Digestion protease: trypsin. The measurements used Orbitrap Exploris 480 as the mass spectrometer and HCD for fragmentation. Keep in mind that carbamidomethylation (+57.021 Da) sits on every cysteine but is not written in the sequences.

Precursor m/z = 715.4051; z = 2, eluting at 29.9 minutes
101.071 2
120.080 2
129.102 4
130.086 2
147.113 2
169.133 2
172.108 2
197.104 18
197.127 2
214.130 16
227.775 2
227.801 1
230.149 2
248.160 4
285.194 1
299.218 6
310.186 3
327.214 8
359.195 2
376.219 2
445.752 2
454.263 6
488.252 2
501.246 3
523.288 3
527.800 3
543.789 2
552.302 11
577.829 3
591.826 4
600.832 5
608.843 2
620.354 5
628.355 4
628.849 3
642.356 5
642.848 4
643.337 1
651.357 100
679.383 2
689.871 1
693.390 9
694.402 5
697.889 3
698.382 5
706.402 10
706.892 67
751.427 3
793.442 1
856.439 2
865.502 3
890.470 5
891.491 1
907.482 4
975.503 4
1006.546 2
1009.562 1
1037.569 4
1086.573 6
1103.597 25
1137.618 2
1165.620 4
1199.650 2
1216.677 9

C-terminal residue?
It is lysine (K).

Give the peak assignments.
101.071 -> imm Q, 120.080 -> imm F, 129.102 -> y1-H2O, 130.086 -> y1-NH3, 147.113 -> y1, 169.133 -> internal PV-CO, 197.104 -> b2-NH3, 197.127 -> internal PV, 214.130 -> b2, 230.149 -> y2-H2O, 248.160 -> y2, 299.218 -> a3, 310.186 -> b3-NH3, 327.214 -> b3, 359.195 -> y3-NH3, 376.219 -> y3, 445.752 -> b8-NH3++, 454.263 -> b8++, 523.288 -> y4, 527.800 -> b9++, 543.789 -> y9-NH3++, 552.302 -> y9++, 591.826 -> b10++, 608.843 -> y10++, 620.354 -> b6-NH3, 642.356 -> b11++, 679.383 -> y5, 706.402 -> precursor-H2O++, 706.892 -> precursor-NH3++, 751.427 -> b7, 907.482 -> y7, 1006.546 -> y8, 1037.569 -> b9-NH3, 1086.573 -> y9-NH3, 1103.597 -> y9, 1165.620 -> b10-NH3, 1199.650 -> y10-NH3, 1216.677 -> y10

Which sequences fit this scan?
1) GRIPVNNRFQTK - high

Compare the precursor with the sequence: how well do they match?
Against the calculated m/z of 715.4048, the error is +0.5 ppm.